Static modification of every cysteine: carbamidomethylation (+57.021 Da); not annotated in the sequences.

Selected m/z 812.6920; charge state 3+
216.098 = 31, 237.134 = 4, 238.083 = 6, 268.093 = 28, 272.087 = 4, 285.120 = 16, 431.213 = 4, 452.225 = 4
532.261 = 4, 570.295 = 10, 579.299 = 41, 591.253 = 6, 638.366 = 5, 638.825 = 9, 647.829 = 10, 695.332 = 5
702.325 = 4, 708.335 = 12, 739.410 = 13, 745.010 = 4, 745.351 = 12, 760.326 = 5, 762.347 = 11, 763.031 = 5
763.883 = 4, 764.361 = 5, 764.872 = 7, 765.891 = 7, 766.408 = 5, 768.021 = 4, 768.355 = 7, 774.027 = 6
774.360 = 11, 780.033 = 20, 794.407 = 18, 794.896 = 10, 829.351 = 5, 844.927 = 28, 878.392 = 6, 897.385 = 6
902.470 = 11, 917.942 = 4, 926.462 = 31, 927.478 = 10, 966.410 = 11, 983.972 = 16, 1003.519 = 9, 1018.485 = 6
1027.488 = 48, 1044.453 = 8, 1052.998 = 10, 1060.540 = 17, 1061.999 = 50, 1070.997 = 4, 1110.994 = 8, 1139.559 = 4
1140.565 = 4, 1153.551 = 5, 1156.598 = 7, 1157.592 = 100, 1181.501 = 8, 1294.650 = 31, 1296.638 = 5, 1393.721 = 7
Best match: SQS[Phospho]SDYTGHVHPGTYTNTLER[Label:13C(6)]
Confidence: 75%
Also possible: SQSS[Phospho]DYTGHVHPGTYTNTLER[Label:13C(6)] (25%)
The peaks do not settle the modification site.
Source protein: SMC5-SMC6 complex localization factor protein 2 (SLF2, Q8IX21) | Location: 651-671 | Observed mass: 2435.054 Da
Ion assignments under the best match:
739.410 → y(6)
902.470 → y(7) +Y
1003.519 → y(8) +T
1060.540 → y(9) +G
1157.592 → y(10) +P
579.299 → y(10)²⁺
1294.650 → y(11) +H
647.829 → y(11)²⁺
1393.721 → y(12) +V
765.891 → y(13)²⁺ +H
794.407 → y(14)²⁺ +G
844.927 → y(15)²⁺ +T
926.462 → y(16)²⁺ +Y
983.972 → y(17)²⁺ +D
1027.488 → y(18)²⁺ +S
1110.994 → y(19)²⁺ +S[Phospho]
216.098 → b(2) +SQ
1140.565 → y(10)-NH3
570.295 → y(10)-H2O²⁺
638.825 → y(11)-H2O²⁺
917.942 → y(16)-NH3²⁺
1018.485 → y(18)-H2O²⁺
1061.999 → y(19)-H3PO4²⁺
285.120 → b(3)-H3PO4
1181.501 → b(11)-H3PO4
591.253 → b(11)-H3PO4²⁺
780.033 → precursor-H3PO4³⁺
237.134 → HV internal
431.213 → GHVH internal

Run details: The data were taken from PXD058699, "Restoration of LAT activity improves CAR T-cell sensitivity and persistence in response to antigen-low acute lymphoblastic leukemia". The sample is from Homo sapiens. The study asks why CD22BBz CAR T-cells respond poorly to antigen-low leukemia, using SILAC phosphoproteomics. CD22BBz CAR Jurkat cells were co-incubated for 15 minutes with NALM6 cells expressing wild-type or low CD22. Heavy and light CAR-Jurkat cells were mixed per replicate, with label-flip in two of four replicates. Sample details: strain: Jurkat (CD22BBz CAR clone) co-incubated with NALM6; material: cells; time: 15 min co-incubation; extract: phosphopeptides (TiO2 and Fe-NTA enrichment); fraction: high pH fraction 11. Protease used: trypsin. The instrument in this experiment was Q Exactive HF-X; ions were fragmented by HCD.